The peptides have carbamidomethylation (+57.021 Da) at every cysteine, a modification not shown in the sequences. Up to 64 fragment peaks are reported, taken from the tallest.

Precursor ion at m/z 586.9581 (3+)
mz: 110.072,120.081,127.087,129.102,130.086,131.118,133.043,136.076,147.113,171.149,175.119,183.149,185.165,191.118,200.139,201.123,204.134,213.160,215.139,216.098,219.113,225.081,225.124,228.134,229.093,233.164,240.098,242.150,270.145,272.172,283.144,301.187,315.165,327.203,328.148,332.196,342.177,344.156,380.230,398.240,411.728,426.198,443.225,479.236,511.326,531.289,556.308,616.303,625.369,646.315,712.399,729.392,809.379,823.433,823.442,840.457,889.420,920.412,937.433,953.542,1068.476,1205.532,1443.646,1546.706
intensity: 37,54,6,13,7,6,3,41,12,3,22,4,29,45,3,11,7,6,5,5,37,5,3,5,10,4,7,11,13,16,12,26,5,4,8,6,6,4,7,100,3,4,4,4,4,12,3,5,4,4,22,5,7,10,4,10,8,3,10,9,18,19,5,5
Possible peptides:
- VINNLHMQYDIQDR (high, 99%)
Formula: C75H119N23O24S | Theoretical neutral mass: 1757.8519 Da | Error: +0.3 ppm | Share of listed intensity explained: 29% | Measured neutral mass: 1757.852 Da | Order not fixed by the main ion series: V1-I2, N4-L5, I11-D13
Labelled peaks: 110.07: immonium H, 136.08: immonium Y, 175.12: y1, 185.17: a2, 213.16: b2, 327.20: b3, 342.18: internal-INN, 479.24: internal-NNLH, 531.29: y4, 646.32: y5, 809.38: y6, 920.41: y7-NH3, 937.43: y7, 1068.48: y8, 1205.53: y9, 1546.71: y12

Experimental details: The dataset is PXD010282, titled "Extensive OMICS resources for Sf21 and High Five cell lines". Species in the dataset: Spodoptera frugiperda and Trichoplusia ni. Sample conditions: strain: Sf21; material: cells; extract: tryptic peptides, high pH reversed-phase prefractionated; method: MaxQuant Andromeda peak list, HCD FTMS. Protease used: trypsin. Where isotope peaks gave a fragment's charge, it was converted to its singly charged m/z.